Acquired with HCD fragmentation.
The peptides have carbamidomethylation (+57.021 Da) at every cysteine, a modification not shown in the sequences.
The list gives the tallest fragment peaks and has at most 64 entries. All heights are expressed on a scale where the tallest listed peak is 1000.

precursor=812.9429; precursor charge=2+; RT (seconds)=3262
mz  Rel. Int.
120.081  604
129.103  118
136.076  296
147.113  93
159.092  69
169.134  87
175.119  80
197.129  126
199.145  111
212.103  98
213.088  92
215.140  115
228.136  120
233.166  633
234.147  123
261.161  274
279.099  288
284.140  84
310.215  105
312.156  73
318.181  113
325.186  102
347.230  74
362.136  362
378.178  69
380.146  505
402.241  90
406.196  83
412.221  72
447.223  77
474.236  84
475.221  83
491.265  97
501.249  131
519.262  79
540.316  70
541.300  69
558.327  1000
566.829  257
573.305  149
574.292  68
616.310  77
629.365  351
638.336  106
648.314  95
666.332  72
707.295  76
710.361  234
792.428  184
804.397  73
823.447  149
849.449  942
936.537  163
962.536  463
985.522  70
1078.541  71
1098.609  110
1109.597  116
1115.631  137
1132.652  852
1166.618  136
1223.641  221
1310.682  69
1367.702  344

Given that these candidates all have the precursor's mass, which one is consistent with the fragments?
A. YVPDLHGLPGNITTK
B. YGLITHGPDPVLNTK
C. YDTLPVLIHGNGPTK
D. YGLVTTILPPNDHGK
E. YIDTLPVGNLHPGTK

YDTLPVLIHGNGPTK, option C. Matched b and y ions: 2 for A, 1 for B, 13 for C, 1 for D and 7 for E.

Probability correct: 99%
Fragment assignments:
1132.652 → y11+
380.146 → b3+
362.136 → b3-H2O+
136.076 → imm(Y)
279.099 → b2+
566.829 → y11++
710.361 → y7+
1223.641 → b11+
936.537 → y9+
573.305 → y6+
823.447 → y8+
1115.631 → y11-NH3+
129.103 → y1-H2O+
1109.597 → b10+
310.215 → int LPV
147.113 → y1+
402.241 → y4+
475.221 → b4-H2O+
412.221 → y8++